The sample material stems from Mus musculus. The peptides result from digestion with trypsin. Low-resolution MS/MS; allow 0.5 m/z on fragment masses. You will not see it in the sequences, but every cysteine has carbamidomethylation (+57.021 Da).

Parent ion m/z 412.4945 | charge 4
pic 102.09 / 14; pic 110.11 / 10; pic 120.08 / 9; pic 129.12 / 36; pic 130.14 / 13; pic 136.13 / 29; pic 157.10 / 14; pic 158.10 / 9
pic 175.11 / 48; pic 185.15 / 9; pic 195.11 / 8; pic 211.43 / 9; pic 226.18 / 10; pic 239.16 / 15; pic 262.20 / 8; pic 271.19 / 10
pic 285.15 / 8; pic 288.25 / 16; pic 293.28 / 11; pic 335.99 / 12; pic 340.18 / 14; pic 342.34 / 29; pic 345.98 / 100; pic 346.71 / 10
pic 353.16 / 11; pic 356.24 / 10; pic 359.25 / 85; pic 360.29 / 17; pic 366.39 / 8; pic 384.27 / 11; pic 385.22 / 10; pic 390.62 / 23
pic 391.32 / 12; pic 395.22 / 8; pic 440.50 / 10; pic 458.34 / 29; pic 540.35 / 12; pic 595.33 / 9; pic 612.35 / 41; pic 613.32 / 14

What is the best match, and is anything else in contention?
RNILDVRPPASPRR
Certainty: confident

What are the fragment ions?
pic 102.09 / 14 [?]; pic 110.11 / 10 [?]; pic 120.08 / 9 [?]; pic 129.12 / 36 [a1+]; pic 130.14 / 13 [?]; pic 136.13 / 29 [b2++]; pic 157.10 / 14 [?]; pic 158.10 / 9 [?]
pic 175.11 / 48 [y1+]; pic 185.15 / 9 [?]; pic 195.11 / 8 [?]; pic 211.43 / 9 [?]; pic 226.18 / 10 [?]; pic 239.16 / 15 [?]; pic 262.20 / 8 [?]; pic 271.19 / 10 [b2+]
pic 285.15 / 8 [?]; pic 288.25 / 16 [?]; pic 293.28 / 11 [?]; pic 335.99 / 12 [?]; pic 340.18 / 14 [?]; pic 342.34 / 29 [y6++]; pic 345.98 / 100 [y9+++]; pic 346.71 / 10 [?]
pic 353.16 / 11 [?]; pic 356.24 / 10 [a3+ or b6++]; pic 359.25 / 85 [?]; pic 360.29 / 17 [?]; pic 366.39 / 8 [?]; pic 384.27 / 11 [b3+]; pic 385.22 / 10 [?]; pic 390.62 / 23 [?]
pic 391.32 / 12 [?]; pic 395.22 / 8 [?]; pic 440.50 / 10 [?]; pic 458.34 / 29 [?]; pic 540.35 / 12 [?]; pic 595.33 / 9 [b5-NH3+]; pic 612.35 / 41 [b5+]; pic 613.32 / 14 [b5+ M+1]

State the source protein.
Coronin-6 (Coro6, Q920M5), residues 408 to 421.

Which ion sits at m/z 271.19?
At m/z 271.19: b2+, corresponding to the first 2 residues (RN), charge 1+.

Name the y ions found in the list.
y1, y6 and y9.